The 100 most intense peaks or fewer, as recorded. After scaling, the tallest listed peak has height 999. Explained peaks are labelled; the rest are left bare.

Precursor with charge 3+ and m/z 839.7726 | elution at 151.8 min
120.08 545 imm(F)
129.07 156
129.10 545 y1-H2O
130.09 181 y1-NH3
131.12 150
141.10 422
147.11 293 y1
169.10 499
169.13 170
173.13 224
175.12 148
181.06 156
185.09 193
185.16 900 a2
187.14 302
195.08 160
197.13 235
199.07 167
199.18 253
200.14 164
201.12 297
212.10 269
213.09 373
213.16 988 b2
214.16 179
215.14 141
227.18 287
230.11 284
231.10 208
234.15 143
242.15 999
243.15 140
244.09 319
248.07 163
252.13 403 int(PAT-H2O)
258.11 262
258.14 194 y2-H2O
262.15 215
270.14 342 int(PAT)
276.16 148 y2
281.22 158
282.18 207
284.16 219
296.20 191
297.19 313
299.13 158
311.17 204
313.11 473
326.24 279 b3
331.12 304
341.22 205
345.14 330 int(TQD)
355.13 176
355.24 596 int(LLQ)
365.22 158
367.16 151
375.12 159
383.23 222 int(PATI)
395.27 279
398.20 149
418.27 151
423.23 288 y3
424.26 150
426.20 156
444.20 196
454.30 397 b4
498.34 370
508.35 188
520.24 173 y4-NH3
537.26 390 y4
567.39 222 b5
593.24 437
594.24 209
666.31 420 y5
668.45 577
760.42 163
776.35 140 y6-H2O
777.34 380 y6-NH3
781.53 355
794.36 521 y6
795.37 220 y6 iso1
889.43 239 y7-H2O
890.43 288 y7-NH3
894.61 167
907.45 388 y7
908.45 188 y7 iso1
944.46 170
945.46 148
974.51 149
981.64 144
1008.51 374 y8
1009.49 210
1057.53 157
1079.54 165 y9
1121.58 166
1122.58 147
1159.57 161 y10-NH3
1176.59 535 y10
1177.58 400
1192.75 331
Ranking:
- VLLQLSLTETQDPATIQENFEK: confident
Modifications: none | Monoisotopic mass: 2516.3010 Da | Error: -2.0 ppm | Bonds covered: 14 of 21 | Taxon: Proteus mirabilis
Likely interfering peptide: ESNLLFDVGVADALSK (2+, m/z 839.44): y2 234.15, b3 331.12, y4 418.27, y8 760.42, y10 974.51, y11 1121.58

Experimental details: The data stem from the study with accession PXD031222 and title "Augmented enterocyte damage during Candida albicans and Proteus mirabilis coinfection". The study covers Candida albicans and Proteus mirabilis HI4320. The study asks why coinfection of enterocytes with Candida albicans and Proteus mirabilis causes more host cell damage than either microbe alone. For proteomics, P. mirabilis was grown in plain cell culture medium (KBM) or in Candida-conditioned KBM (CCM) for 5 h. Bacterial pellets (proteome) and supernatants (secretome) were analysed to compare hemolysin HpmA abundance. Experimental condition: strain: HI4320; medium: KBM cell culture medium; treatment: none (unconditioned medium); time: 5 h. The proteins underwent trypsin digestion. Instrument | Q Exactive HF.